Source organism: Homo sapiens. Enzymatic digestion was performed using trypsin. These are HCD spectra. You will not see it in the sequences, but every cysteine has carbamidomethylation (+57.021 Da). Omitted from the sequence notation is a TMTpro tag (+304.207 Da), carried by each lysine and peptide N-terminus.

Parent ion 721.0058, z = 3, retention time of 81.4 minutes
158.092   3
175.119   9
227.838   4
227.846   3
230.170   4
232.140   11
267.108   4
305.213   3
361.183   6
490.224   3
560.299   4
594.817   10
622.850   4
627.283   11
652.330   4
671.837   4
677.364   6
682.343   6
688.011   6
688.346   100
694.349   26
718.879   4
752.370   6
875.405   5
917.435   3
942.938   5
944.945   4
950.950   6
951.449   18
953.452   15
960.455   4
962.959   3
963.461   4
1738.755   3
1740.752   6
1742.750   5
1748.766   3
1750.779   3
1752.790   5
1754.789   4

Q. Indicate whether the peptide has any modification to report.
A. Yes. Modification list: phosphorylation on S3.

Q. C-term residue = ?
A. It is arginine (R).

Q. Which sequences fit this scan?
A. GES[+79.9663]AEDKEHEEGR (99%)

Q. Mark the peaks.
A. {"y1": 175.12, "y2": 232.14, "y3": 361.18, "y4": 490.22, "y5": 627.28, "y7++": 594.82, "y8++": 652.33, "y10++": 752.37, "y1-NH3": 158.09, "b3-H3PO4": 560.30, "b6-H3PO4": 875.41, "b8-H3PO4++": 718.88, "prec-H3PO4+++": 688.35, "internal EH": 267.11, "intact tag": 305.21}